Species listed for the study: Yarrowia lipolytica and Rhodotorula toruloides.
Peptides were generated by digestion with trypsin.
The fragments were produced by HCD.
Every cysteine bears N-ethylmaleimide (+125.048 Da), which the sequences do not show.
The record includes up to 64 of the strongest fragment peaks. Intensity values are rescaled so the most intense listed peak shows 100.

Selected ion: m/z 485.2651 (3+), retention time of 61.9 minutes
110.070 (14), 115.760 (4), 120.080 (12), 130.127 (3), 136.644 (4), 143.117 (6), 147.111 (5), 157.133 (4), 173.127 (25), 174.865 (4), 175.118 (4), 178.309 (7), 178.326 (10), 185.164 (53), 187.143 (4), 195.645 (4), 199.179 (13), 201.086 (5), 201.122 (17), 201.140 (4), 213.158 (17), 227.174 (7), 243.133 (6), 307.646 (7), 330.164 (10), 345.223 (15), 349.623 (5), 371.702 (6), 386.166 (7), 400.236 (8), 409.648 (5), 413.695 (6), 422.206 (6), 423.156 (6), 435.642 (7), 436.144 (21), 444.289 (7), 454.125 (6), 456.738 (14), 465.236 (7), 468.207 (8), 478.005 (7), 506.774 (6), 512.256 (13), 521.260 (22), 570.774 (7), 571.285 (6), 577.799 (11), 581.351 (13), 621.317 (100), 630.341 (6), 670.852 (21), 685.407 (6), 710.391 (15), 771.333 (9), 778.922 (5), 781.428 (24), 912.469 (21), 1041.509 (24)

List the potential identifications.
IVSLEMAEHVGIR
Confidence: 99%

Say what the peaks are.
175.118 is y1, 345.223 is y3, 444.289 is y4, 581.351 is y5, 710.391 is y6, 781.428 is y7, 912.469 is y8, 456.738 is y8^2, 1041.509 is y9, 521.260 is y9^2, 577.799 is y10^2, 621.317 is y11^2, 670.852 is y12^2, 213.158 is b2, 512.256 is y9-H2O^2, 185.164 is a2, 173.127 is internal SL-CO, 201.086 is internal AE, 201.122 is internal SL, 243.133 is internal LE, 330.164 is internal SLE, 110.070 is imm(H)

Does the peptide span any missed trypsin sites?
It has none.

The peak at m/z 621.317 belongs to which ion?
The signal at m/z 621.317 is annotated y11^2: the last 11 residues (SLEMAEHVGIR), charge 2+.

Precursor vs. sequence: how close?
That is an error of -1.7 ppm, since the calculated m/z is 485.2659.